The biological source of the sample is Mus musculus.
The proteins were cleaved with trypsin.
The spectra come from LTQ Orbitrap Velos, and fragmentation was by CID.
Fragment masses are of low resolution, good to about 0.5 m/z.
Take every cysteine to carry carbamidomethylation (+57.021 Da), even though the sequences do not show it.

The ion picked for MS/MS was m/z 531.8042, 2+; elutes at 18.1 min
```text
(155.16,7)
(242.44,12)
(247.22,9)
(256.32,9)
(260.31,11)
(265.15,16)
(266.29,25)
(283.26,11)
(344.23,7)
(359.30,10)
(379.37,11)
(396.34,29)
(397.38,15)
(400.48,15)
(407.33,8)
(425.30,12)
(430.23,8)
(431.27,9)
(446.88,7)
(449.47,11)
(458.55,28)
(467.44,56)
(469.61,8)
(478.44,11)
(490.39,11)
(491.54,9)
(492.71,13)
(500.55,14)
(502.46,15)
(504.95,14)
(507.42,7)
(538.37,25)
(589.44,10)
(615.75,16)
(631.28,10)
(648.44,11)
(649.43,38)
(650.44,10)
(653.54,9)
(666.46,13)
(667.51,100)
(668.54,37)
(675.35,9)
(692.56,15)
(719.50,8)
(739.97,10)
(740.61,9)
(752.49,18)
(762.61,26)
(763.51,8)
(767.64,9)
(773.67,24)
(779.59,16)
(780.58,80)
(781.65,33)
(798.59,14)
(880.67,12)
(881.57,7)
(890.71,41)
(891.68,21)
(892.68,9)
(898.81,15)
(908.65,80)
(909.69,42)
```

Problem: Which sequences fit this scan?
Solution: {"ER[Label:13C(6)15N(4)]ELELQK[Label:13C(6)15N(2)]": 0.99}

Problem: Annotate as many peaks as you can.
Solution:
y1: 155.16
y2: 283.26
y3: 396.34
y6: 767.64
y7^2: 467.44
b3: 425.30
b4: 538.37
b5: 667.51
b6: 780.58
b7: 908.65
y2-NH3: 266.29
y3-NH3: 379.37
y4-H2O: 507.42
b3-H2O: 407.33
b5-H2O: 649.43
b6-H2O: 762.61
b5 isotope: 668.54
b6 isotope: 781.65
b7 isotope: 909.69